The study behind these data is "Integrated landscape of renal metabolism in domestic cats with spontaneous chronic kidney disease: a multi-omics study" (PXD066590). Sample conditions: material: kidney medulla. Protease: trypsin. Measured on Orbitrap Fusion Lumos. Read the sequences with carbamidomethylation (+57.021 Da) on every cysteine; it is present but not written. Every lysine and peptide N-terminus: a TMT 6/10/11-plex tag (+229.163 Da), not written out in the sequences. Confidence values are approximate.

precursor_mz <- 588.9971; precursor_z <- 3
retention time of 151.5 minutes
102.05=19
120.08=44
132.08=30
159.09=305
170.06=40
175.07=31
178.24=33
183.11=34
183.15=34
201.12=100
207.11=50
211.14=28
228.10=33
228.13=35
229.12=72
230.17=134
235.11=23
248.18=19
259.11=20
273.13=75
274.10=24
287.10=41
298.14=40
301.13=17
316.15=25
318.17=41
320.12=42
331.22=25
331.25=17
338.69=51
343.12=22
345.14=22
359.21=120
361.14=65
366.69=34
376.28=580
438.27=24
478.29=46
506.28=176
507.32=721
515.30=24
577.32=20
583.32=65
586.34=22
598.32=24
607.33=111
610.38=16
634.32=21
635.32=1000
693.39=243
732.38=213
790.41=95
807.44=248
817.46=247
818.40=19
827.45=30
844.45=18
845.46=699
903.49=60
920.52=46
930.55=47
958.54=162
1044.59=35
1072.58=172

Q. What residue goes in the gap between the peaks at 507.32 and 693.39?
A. The peaks are 186.07 apart, matching tryptophan (W) with residue mass 186.08.

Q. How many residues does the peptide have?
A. Residue count: 10.

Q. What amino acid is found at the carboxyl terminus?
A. Residue: lysine (K).

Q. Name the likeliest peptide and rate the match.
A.
  EFEPLLNWMK: very high

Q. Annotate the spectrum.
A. 376.28 [y1]; 507.32 [y2]; 693.39 [y3]; 807.44 [y4]; 920.52 [y5]; 359.21 [b1]; 506.28 [b2]; 635.32 [b3]; 732.38 [b4]; 845.46 [b5]; 958.54 [b6]; 1072.58 [b7]; 338.69 [y3-NH3²⁺]; 790.41 [y4-NH3]; 903.49 [y5-NH3]; 827.45 [b5-H2O]; 331.22 [a1]; 478.29 [a2]; 607.33 [a3]; 817.46 [a5]; 930.55 [a6]; 1044.59 [a7]; 583.32 [precursor-NH3³⁺]; 183.15 [int(PL-CO)]; 211.14 [int(PL)]; 228.13 [int(LN)]; 273.13 [int(NW-CO)]; 301.13 [int(NW)]; 438.27 [int(PLLN)]; 102.05 [immonium E]; 120.08 [immonium F]; 159.09 [immonium W]; 230.17 [tag ion]

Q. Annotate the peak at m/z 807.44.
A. Peak at m/z 807.44, assigned y4: the last 4 residues (NWMK), charge 1+.